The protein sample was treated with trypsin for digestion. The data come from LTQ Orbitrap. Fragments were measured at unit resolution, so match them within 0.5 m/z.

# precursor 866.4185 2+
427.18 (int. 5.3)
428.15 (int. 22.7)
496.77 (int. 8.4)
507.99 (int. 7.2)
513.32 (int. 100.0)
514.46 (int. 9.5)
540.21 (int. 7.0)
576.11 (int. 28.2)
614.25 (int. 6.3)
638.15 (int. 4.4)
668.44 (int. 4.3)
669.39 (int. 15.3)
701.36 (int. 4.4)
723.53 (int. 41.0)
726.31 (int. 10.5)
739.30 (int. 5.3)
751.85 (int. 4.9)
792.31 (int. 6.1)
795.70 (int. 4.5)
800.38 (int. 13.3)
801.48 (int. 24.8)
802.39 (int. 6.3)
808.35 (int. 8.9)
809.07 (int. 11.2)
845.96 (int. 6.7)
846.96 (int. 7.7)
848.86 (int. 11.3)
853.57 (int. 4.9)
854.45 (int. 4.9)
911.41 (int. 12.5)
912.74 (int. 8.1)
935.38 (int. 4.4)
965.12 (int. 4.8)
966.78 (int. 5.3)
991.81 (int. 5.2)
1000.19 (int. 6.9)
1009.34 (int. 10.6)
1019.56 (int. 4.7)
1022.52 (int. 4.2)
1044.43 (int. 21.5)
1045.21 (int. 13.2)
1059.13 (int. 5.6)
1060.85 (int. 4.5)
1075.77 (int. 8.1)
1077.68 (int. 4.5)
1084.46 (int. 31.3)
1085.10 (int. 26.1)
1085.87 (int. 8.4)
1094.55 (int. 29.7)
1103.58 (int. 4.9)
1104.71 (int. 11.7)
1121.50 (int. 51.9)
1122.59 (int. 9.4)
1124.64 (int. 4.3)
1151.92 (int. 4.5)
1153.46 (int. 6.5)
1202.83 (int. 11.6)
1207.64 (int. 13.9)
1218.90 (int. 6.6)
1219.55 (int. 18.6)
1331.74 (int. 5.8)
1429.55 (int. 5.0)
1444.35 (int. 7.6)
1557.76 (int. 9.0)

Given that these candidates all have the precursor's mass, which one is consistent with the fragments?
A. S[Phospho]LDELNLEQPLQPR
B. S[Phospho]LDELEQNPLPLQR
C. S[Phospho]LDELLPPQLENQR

B, peptide S[Phospho]LDELEQNPLPLQR.

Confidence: firm, 99%
Peaks accounted for:
* 427.18 = b4-H3PO4
* 513.32 = y4
* 514.46 = y4 M+1
* 540.21 = b5-H3PO4
* 638.15 = b5
* 669.39 = b6-H3PO4
* 723.53 = y6
* 726.31 = y12^2
* 739.30 = a6
* 911.41 = b8-H3PO4
* 1009.34 = b8
* 1094.55 = y9
* 1121.50 = b10-H3PO4
* 1122.59 = b10-H3PO4 M+1
* 1207.64 = y10
* 1219.55 = b10
* 1331.74 = b12-H3PO4
* 1429.55 = b12
* 1557.76 = b13